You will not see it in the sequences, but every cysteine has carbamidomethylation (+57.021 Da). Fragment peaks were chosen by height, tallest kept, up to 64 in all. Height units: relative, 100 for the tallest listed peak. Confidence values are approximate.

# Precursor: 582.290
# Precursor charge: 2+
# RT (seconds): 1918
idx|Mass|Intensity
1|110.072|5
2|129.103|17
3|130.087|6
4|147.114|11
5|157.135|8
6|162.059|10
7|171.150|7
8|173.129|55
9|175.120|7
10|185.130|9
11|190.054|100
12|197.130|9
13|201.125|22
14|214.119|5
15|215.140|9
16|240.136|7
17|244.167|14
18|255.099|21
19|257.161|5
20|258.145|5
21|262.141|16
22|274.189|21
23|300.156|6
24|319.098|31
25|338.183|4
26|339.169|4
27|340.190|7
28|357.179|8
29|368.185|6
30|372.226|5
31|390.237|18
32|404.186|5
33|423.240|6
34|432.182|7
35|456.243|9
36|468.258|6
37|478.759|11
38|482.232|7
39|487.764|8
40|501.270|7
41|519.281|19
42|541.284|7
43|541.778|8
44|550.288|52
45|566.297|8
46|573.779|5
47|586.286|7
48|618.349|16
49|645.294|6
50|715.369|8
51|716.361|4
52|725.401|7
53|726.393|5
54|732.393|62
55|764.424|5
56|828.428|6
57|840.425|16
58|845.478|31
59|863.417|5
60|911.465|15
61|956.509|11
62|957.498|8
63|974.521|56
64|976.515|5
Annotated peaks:
190.054 → b1+
732.393 → y6+
974.521 → y8+
550.288 → prec-CH4SO++
319.098 → b2+
845.478 → y7+
255.099 → b2-CH4SO+
519.281 → y4+
390.237 → y3+
129.103 → y1-H2O+
618.349 → y5+
262.141 → y2+
956.509 → y8-H2O+
478.759 → y8-H2O++
147.114 → y1+
162.059 → a1+
715.369 → y6-NH3+
487.764 → y8++
357.179 → internal EIN
957.498 → y8-NH3+
240.136 → internal EK-H2O
432.182 → b3+
501.270 → y4-H2O+
130.087 → y1-NH3+
645.294 → b5+
368.185 → b3-CH4SO+
423.240 → y7++
214.119 → internal NV
258.145 → internal EK
404.186 → a3+
573.779 → prec-NH3++
372.226 → y3-H2O+
339.169 → internal EIN-H2O
Sequence: (ac)-M(ox)EINVEKDK
Estimated probability: 90%
Modifications: acetylation on the N-terminus and oxidation on M1
Monoisotopic mass: 1162.5540 Da
Observed mass: 1162.565 Da
Order not fixed by the main ion series: none

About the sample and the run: The sample material stems from Homo sapiens. Spectra were acquired by HCD fragmentation.